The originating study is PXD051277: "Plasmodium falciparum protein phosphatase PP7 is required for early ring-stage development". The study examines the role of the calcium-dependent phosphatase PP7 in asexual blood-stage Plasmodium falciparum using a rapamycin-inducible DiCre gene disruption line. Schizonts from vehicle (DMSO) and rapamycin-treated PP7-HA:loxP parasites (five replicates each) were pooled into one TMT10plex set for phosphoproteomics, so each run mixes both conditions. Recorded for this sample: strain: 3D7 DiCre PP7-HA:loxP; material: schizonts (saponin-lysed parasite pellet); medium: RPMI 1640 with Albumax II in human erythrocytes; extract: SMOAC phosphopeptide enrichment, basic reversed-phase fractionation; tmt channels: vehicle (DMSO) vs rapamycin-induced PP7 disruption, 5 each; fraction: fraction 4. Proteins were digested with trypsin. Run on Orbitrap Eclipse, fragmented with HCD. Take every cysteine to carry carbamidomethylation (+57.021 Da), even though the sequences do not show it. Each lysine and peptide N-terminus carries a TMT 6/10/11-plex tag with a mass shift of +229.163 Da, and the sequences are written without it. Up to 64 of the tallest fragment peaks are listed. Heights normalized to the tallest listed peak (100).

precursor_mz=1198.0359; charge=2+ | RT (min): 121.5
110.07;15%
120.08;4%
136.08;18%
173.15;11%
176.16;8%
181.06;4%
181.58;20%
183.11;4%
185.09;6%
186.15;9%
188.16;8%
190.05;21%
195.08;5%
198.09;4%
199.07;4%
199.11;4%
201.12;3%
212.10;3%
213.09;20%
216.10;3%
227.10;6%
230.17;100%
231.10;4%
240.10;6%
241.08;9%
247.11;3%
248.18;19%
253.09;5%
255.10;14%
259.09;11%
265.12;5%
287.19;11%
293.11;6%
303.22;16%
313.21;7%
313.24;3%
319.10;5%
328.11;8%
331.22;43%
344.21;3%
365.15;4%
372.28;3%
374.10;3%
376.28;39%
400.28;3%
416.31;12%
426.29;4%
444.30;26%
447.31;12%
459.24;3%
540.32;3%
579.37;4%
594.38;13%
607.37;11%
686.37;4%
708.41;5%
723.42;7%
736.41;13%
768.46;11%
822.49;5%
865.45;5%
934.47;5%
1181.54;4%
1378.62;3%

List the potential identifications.
TIYEES[Phospho]MDNT[Phospho]VEFAK - 99%

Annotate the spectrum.
F immonium	120.08
Y immonium	136.08
whole tag	230.17
a_1	303.22
b_1	331.22
y_1	376.28
a_2	416.31
b_2-H2O	426.29
b_2	444.30
y_2	447.31
a_3	579.37
y_3	594.38
b_3	607.37
a_4	708.41
y_4	723.42
b_4	736.41
y_5	822.49
b_5	865.45
b_6-H3PO4	934.47

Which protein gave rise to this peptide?
glutamate--cysteine ligase (PF3D7_0918900, Q8I2W4), residues 1042 to 1056.

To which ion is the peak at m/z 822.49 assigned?
The signal at m/z 822.49 is annotated y_5: the last 5 residues (VEFAK), charge 1+.

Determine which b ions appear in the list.
b1, b2, b3, b4 and b5.